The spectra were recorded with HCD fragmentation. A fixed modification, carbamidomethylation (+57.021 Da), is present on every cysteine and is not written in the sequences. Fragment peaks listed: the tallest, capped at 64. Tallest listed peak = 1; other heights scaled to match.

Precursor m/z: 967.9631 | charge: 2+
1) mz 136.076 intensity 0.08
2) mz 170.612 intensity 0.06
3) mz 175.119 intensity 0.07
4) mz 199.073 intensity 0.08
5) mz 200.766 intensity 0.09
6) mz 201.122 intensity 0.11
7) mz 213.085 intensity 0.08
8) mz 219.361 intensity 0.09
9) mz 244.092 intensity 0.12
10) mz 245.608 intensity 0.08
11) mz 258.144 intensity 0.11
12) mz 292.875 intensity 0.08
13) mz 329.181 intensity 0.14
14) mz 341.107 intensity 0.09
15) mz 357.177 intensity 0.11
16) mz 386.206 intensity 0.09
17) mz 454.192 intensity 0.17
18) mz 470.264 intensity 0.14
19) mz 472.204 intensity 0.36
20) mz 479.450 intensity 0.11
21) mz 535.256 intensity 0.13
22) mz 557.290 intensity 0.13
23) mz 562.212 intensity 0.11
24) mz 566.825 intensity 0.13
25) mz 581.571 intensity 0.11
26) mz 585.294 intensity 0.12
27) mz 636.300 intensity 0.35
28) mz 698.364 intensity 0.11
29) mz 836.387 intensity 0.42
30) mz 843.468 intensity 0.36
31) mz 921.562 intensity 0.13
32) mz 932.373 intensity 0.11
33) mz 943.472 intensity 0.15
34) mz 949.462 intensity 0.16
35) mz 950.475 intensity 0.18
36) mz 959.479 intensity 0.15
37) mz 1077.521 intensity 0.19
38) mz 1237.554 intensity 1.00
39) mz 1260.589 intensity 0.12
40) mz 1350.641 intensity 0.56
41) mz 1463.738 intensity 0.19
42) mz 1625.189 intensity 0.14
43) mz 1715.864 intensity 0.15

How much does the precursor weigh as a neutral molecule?
1933.912 Da, found by subtracting 1.00728 from the m/z and multiplying the difference by 2.

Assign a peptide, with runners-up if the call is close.
LDN[Deamidated]GALLCQLAETMQEK
Confidence: 99%

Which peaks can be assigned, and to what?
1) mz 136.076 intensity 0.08 n/a
2) mz 170.612 intensity 0.06 n/a
3) mz 175.119 intensity 0.07 n/a
4) mz 199.073 intensity 0.08 n/a
5) mz 200.766 intensity 0.09 n/a
6) mz 201.122 intensity 0.11 a2
7) mz 213.085 intensity 0.08 n/a
8) mz 219.361 intensity 0.09 n/a
9) mz 244.092 intensity 0.12 internal N[Deamidated]GA
10) mz 245.608 intensity 0.08 n/a
11) mz 258.144 intensity 0.11 y2-H2O
12) mz 292.875 intensity 0.08 n/a
13) mz 329.181 intensity 0.14 n/a
14) mz 341.107 intensity 0.09 n/a
15) mz 357.177 intensity 0.11 internal N[Deamidated]GAL
16) mz 386.206 intensity 0.09 y3-H2O
17) mz 454.192 intensity 0.17 b5-H2O
18) mz 470.264 intensity 0.14 n/a
19) mz 472.204 intensity 0.36 b5
20) mz 479.450 intensity 0.11 n/a
21) mz 535.256 intensity 0.13 y4
22) mz 557.290 intensity 0.13 a6
23) mz 562.212 intensity 0.11 n/a
24) mz 566.825 intensity 0.13 n/a
25) mz 581.571 intensity 0.11 n/a
26) mz 585.294 intensity 0.12 b6
27) mz 636.300 intensity 0.35 y5
28) mz 698.364 intensity 0.11 b7
29) mz 836.387 intensity 0.42 y7
30) mz 843.468 intensity 0.36 n/a
31) mz 921.562 intensity 0.13 n/a
32) mz 932.373 intensity 0.11 n/a
33) mz 943.472 intensity 0.15 n/a
34) mz 949.462 intensity 0.16 y8
35) mz 950.475 intensity 0.18 n/a
36) mz 959.479 intensity 0.15 n/a
37) mz 1077.521 intensity 0.19 y9
38) mz 1237.554 intensity 1.00 y10
39) mz 1260.589 intensity 0.12 n/a
40) mz 1350.641 intensity 0.56 y11
41) mz 1463.738 intensity 0.19 y12
42) mz 1625.189 intensity 0.14 n/a
43) mz 1715.864 intensity 0.15 n/a